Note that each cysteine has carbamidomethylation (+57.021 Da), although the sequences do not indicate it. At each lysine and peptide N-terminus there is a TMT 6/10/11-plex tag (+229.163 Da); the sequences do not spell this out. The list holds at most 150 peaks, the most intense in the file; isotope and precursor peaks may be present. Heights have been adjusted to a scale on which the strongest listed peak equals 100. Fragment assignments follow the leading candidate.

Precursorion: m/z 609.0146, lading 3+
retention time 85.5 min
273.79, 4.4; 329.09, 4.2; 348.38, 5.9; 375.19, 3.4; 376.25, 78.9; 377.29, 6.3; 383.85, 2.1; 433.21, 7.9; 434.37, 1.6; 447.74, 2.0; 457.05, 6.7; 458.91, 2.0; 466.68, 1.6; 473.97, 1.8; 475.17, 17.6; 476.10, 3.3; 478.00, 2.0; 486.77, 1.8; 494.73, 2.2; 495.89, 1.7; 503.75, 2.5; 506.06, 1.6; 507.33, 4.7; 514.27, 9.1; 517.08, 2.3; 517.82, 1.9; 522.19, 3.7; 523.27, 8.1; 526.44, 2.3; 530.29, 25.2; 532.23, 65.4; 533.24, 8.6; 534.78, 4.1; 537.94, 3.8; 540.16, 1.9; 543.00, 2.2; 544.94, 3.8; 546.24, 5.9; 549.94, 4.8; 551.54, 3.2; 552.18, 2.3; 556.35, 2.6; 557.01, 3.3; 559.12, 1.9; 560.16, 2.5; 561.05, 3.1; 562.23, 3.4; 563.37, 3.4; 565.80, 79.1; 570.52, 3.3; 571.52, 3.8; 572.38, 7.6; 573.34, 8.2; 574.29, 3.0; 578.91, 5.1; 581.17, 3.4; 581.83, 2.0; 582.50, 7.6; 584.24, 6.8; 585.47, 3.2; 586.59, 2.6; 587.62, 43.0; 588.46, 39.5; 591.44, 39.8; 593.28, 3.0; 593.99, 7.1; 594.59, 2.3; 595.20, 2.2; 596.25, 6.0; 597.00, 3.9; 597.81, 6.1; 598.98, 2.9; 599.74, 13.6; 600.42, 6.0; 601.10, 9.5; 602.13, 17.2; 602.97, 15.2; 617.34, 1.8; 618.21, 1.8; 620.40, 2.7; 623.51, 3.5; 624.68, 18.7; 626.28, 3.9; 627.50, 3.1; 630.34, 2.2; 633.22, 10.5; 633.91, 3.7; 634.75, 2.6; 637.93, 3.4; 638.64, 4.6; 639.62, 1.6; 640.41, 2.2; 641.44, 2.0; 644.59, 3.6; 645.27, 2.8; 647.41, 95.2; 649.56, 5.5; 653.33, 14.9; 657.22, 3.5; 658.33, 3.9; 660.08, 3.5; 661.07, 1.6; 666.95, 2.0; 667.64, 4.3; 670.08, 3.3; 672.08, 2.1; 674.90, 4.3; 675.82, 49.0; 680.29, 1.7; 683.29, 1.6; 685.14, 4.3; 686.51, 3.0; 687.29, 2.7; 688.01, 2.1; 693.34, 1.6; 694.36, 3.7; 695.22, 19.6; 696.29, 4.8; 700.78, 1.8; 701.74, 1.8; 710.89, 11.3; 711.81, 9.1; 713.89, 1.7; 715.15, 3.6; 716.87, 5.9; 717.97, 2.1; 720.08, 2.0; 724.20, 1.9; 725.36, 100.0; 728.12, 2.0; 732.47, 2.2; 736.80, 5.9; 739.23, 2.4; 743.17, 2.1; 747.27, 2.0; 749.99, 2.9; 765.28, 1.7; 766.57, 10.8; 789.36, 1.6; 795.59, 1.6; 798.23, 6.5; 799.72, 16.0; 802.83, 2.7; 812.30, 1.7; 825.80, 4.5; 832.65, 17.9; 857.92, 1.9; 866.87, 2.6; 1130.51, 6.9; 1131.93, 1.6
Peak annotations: 376.25 -> y1; 377.29 -> y1 M+1; 475.17 -> y2; 476.10 -> y2 M+1; 514.27 -> y7^2 or y3-18; 530.29 -> b7^2; 532.23 -> y3; 533.24 -> y3 M+1; 565.80 -> b8^2; 647.41 -> b9^2; 675.82 -> b10^2; 695.22 -> y4; 696.29 -> y4 M+1; 725.36 -> b11^2; 766.57 -> y5; 1130.51 -> b8
What it could be:
1) LDNLLNM[Oxidation]AYGVK 99%
Modifications: oxidation on M7 | Calculated monoisotopic mass: 1824.0221 Da | Cleavages seen: 5 of 11 | Observed mass: 1824.022 Da | Residues the ladder does not order: L1-M7

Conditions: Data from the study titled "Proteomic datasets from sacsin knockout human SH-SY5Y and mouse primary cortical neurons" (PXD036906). The sample was taken from Mus musculus. The digestion used trypsin. Precursor fragmentation: CID. MS2 resolution: low (0.5 m/z tolerance).